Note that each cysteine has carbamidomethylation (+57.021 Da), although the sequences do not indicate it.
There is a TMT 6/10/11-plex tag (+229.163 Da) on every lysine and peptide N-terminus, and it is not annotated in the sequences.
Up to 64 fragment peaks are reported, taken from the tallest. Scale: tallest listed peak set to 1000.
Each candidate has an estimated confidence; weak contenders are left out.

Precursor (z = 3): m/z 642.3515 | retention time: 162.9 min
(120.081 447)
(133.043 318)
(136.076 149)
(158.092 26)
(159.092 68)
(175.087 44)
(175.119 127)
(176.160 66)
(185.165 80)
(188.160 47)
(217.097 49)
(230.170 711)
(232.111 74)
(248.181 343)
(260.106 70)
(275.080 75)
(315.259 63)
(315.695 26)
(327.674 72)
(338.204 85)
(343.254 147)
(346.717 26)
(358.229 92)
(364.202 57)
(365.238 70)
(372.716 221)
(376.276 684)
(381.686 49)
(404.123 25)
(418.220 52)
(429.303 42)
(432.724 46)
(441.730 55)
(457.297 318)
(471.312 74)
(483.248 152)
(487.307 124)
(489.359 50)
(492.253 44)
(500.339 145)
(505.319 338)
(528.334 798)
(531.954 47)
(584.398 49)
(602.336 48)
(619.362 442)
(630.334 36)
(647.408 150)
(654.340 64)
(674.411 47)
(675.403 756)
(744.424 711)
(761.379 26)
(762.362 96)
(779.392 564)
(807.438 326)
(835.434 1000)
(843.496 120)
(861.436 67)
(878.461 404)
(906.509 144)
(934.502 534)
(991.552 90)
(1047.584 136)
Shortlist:
* LNAFCVIVCNEK, probability 0.99
Formula: C79[13C]8H143N19[15N]2O23S2; Theoretical neutral mass: 1924.0316 Da; Precursor error: +0.5 ppm; Intensity explained: 74%; Backbone bonds with an ion: 11 of 11; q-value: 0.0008; Protein match: Intermembrane lipid transfer protein VPS13C (VPS13C, Q709C8); Organism: Homo sapiens; Observed mass: 1924.033 Da
Matched peaks: 120.081 = Imm-F | 133.043 = Imm-C(cam) | 230.170 = cleaved tag | 232.111 = internal-CV-CO | 260.106 = internal-CV | 275.080 = internal-CN | 315.259 = a(1)+ | 343.254 = b(1)+ | 376.276 = y(1)+ | 381.686 = y(4)-NH3++ | 404.123 = internal-CNE | 429.303 = a(2)+ | 457.297 = b(2)+ | 487.307 = y(2)-H2O+ | 500.339 = a(3)+ | 505.319 = y(2)+ | 528.334 = b(3)+ | 602.336 = y(3)-NH3+ | 619.362 = y(3)+ | 647.408 = a(4)+ | 675.403 = b(4)+ | 761.379 = y(4)-H2O+ | 762.362 = y(4)-NH3+ | 779.392 = y(4)+ | 807.438 = a(5)+ | 835.434 = b(5)+ | 861.436 = y(5)-NH3+ | 878.461 = y(5)+ | 906.509 = a(6)+ | 934.502 = b(6)+ | 991.552 = y(6)+ | 1047.584 = b(7)+

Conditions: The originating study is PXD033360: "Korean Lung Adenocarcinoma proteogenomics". Biological source: Homo sapiens. Recorded for this sample: material: lung tissue; clinical group: never-smoker lung adenocarcinoma without EGFR or ALK alteration; extract: tryptic peptides, high-pH reversed-phase fraction, global proteome; fraction: 23. Enzyme used for proteolysis: trypsin. Tandem mass spectra were obtained on Q Exactive by means of HCD fragmentation.